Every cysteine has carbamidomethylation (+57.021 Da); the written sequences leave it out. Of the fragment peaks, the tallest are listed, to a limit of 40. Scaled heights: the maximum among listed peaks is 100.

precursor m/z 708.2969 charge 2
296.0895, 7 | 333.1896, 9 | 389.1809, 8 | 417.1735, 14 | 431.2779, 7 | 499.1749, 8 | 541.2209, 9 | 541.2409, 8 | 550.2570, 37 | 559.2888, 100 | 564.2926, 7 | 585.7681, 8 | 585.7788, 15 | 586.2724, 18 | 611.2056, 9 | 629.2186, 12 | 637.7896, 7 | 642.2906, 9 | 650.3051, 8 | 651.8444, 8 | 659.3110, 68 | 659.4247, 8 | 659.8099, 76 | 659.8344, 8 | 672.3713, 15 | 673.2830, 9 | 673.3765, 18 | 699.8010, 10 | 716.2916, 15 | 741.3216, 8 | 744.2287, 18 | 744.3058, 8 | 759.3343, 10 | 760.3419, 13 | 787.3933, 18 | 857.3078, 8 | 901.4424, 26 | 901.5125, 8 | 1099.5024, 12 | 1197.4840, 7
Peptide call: FAS[Phospho]ENDLPEWK
Assignment confidence: 0.99
Molecular formula: C61H87N14O23P; Calculated monoisotopic mass: 1414.5806 Da; Error: -1.0 ppm; Explained intensity: 65%; Cleavages seen: 6 of 10; Protein match: Ran-specific GTPase-activating protein (RANBP1, P43487); Location: 58-68; Protein's organism: Homo sapiens; Order not fixed by the main ion series: F1-A2, S3-E4, P8-E9, W10-K11
Peak annotations:
- y(4), 559.29
- p-H3PO4^2+ 13C, 659.81
- p-H3PO4^2+, 659.31
- y(9)-H3PO4^2+, 550.26
- y(7), 901.44
- b(6), 744.23
- y(6), 787.39
- y(5), 672.37
- y(10)-H3PO4^2+, 585.78
- b(4)-H3PO4, 417.17
- y(9)-H3PO4, 1099.50
- b(7)-H3PO4, 759.33
- y(2), 333.19
- b(7), 857.31
- y(9), 1197.48

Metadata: The sample derives from Homo sapiens. The sample: strain: HEK293T; material: cell lysate; extract: TiO2 phosphopeptide enrichment. Proteolysis was carried out with trypsin.